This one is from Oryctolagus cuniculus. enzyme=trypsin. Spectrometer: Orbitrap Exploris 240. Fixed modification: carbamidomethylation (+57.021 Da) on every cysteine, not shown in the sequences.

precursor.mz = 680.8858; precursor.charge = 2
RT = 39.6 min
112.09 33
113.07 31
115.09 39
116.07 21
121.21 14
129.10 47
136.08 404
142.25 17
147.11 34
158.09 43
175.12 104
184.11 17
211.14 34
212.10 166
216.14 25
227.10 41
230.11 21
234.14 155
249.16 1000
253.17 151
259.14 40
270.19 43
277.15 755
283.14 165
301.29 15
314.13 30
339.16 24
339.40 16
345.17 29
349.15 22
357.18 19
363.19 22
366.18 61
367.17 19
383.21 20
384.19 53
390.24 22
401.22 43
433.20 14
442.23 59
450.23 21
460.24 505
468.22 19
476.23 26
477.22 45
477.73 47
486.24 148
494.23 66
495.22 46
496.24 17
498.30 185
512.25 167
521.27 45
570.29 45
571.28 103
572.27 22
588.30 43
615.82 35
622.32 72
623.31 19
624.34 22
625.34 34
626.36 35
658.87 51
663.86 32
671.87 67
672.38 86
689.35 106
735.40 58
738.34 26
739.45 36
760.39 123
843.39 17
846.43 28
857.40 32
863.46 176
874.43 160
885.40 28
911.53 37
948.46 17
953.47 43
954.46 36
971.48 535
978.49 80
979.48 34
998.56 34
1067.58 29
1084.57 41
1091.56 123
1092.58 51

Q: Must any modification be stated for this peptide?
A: No.

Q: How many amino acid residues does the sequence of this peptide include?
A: Length: 12 residues.

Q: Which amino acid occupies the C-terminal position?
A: Residue: arginine (R).

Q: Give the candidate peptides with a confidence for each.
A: LRLDQLTASSTR [fairly high]

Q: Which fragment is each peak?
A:
175.12	y1
363.19	y3
450.23	y4
521.27	y5
622.32	y6
735.40	y7
863.46	y8
978.49	y9
1091.56	y10
624.34	y11(2+)
270.19	b2
498.30	b4
626.36	b5
739.45	b6
911.53	b8
998.56	b9
158.09	y1-NH3
259.14	y2-NH3
433.20	y4-NH3
846.43	y8-NH3
615.82	y11-NH3(2+)
253.17	b2-NH3
1067.58	b10-H2O
671.87	p-H2O(2+)
672.38	p-NH3(2+)
357.18	int. LDQ
112.09	Imm-R-NH3
Further peaks fit a co-eluting peptide: YLIPNATQPESK, 2+, precursor 680.86. Ions: y1 147.11, y2 234.14, b2 277.15, b3 390.24, y4 460.24, y5 588.30, y6 689.35, y8 874.43, y9 971.48